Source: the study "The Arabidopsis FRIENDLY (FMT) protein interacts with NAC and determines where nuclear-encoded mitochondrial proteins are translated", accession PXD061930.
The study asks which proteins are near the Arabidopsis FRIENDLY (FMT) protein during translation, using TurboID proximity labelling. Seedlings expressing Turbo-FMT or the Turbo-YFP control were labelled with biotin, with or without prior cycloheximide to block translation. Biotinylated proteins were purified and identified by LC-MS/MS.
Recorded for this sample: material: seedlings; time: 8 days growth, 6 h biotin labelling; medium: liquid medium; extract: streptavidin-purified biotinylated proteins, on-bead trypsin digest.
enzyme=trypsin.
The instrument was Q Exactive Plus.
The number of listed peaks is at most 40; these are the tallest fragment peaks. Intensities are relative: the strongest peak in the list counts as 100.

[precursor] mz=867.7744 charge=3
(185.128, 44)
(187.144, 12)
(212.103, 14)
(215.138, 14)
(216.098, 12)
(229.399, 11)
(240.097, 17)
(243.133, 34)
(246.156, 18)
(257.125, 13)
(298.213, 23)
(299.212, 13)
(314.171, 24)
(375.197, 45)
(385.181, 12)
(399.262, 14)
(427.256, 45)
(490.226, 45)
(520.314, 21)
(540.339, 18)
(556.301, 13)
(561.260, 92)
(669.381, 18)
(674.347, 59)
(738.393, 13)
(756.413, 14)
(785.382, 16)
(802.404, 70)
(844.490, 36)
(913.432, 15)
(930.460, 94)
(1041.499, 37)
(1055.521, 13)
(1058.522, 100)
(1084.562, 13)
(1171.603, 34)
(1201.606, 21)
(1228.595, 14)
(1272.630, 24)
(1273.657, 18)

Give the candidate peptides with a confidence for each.
LALELESETSQQTLQQQLADEAR
Certainty: near certain
Other possibilities: none

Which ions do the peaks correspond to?
185.128: b(2); 187.144: internal TL-CO; 215.138: internal TL; 216.098: internal SQ; 243.133: internal LE; 246.156: y(2); 257.125: internal QQ; 298.213: b(3); 314.171: internal ALE; 375.197: y(3); 385.181: internal QQQ; 399.262: a(4); 427.256: b(4); 490.226: y(4); 540.339: b(5); 561.260: y(5); 669.381: b(6); 674.347: y(6); 756.413: b(7); 785.382: y(7)-NH3; 802.404: y(7); 913.432: y(8)-NH3; 930.460: y(8); 1041.499: y(9)-NH3; 1055.521: b(10)-H2O; 1058.522: y(9); 1171.603: y(10)

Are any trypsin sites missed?
None.

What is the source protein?
Protein IQ-DOMAIN 5 (IQD5, F4J061), residues 153 to 175; number of other genes with the same peptide: 1.